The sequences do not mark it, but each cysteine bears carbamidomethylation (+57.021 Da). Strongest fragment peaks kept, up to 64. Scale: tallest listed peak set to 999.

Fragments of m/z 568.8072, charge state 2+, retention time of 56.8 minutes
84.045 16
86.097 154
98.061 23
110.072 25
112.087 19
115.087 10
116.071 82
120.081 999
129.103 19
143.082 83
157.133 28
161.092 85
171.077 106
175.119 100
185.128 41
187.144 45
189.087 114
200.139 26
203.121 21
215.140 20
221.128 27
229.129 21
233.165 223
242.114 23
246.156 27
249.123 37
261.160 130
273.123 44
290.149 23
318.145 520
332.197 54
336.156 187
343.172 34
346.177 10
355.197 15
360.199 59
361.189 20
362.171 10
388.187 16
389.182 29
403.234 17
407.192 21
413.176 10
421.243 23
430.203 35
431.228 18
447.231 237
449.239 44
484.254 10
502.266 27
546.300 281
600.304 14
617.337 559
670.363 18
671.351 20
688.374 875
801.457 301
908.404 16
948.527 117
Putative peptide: STFLAAVSNAR - confident, 99%
Mods: none
Chemical formula: C49H81N15O16
Precursor error: +1.1 ppm
Intensity explained: 91%
Cleavages seen: 9 of 10
Taxon: Paracoccus denitrificans
Neutral mass: 1135.600 Da
Order not shown by the fragments: S1-T2
Matched peaks:
120.08	F immonium
688.37	y7+
617.34	y6+
318.15	b3-H2O+
801.46	y8+
546.30	y5+
447.23	y4+
233.17	FL-CO internal
336.16	b3+
86.10	L/I immonium
261.16	FL internal
948.53	y9+
189.09	b2+
171.08	b2-H2O+
175.12	y1+
161.09	a2+
143.08	AA internal
360.20	y3+
332.20	FLA internal
449.24	b4+
185.13	LA internal
249.12	TF internal
430.20	y4-NH3+
343.17	y3-NH3+
157.13	LA-CO internal
246.16	y2+
221.13	TF-CO internal
502.27	b5-H2O+
421.24	a4+
229.13	y2-NH3+
671.35	y7-NH3+
112.09	R-NH3 immonium
670.36	y7-H2O+
431.23	b4-H2O+
403.23	FLAA internal
115.09	AA-CO internal

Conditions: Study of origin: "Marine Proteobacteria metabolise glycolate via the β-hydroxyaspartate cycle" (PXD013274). The origin of the sample is Paracoccus denitrificans PD1222. Sample details: strain: PD1222; material: cells; time: mid-exponential phase; extract: SDS lysate, tryptic peptides (SP3). The proteins were cleaved with trypsin. Source instrument: Q Exactive.